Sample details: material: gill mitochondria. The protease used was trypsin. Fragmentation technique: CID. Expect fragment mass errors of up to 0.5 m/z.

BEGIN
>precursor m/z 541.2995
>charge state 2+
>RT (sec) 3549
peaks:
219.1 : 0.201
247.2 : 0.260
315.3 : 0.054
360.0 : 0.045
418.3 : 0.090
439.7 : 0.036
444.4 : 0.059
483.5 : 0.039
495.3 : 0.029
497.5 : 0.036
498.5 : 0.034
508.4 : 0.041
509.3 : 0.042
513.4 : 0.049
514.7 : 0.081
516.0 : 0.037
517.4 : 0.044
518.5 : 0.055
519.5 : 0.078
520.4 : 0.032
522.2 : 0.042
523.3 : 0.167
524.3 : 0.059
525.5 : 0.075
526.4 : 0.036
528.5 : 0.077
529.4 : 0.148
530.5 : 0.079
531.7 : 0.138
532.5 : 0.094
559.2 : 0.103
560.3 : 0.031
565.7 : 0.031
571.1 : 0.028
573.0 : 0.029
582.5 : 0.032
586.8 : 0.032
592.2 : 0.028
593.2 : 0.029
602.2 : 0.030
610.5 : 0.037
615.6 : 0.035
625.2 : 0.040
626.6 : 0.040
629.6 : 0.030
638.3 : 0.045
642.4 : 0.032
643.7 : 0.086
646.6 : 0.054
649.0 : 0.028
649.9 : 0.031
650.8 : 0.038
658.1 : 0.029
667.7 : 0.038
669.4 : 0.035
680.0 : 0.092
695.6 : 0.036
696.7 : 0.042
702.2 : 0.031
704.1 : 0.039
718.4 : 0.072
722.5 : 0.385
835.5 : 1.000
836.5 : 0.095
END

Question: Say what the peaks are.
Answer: 219.1 a2; 247.2 b2; 418.3 y7(2+); 444.4 y4; 495.3 a4; 523.3 b4; 524.3 b4 13C; 638.3 b5; 722.5 y6; 835.5 y7; 836.5 y7 13C

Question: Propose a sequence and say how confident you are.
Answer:
* FVIYDPISK, 95%

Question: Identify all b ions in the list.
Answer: b2, b4 and b5.

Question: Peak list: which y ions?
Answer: y4, y6 and y7.